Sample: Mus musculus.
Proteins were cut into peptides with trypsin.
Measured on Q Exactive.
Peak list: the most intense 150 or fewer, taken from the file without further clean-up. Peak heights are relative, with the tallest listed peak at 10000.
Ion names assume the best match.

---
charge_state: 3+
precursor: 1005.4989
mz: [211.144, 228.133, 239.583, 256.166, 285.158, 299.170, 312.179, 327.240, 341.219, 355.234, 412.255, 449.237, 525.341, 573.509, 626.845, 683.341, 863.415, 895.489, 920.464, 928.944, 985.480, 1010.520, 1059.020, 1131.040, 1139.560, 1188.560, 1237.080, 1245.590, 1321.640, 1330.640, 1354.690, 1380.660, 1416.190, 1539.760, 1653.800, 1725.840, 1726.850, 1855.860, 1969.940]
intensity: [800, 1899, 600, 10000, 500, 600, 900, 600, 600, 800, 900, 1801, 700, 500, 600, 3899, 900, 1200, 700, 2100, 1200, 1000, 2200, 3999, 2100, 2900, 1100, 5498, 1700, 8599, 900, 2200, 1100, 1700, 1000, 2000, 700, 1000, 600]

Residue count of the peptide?
28 residues in total.

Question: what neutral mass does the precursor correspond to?
3013.475 Da = 3 × (m/z − 1.00728).

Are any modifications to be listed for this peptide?
Yes: deamidation on N15.

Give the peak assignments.
internal-LN (228.133), b(3) (256.166), internal-GLN (285.158), y(2) (312.179), a(4) (327.240), internal-LAVG (341.219), b(4) (355.234), b(5) (412.255), y(3) (449.237), b(6) (525.341), y(5) (683.341), y(15)^2 (863.415), y(7) (895.489), y(16)^2 (928.944), y(17)^2 (985.480), y(8) (1010.520), y(18)^2 (1059.020), y(20)^2 (1131.040), y(9) (1139.560), y(21)^2 (1188.560), y(22)-NH3^2 (1237.080), y(22)^2 (1245.590), y(24)-H2O^2 (1321.640), y(24)^2 (1330.640), y(13) (1539.760), y(15) (1725.840), y(15) 13C (1726.850), y(17) (1969.940)

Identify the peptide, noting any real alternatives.
ALAVGLNDGSFLMAN(deam)ADTLEDLVSFHHR, probability 95%

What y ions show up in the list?
y2, y3, y5, y7, y8, y9, y13, y15, y16, y17, y18, y20, y21, y22 and y24.

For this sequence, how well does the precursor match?
Calc. m/z 1005.4941, error +4.8 ppm.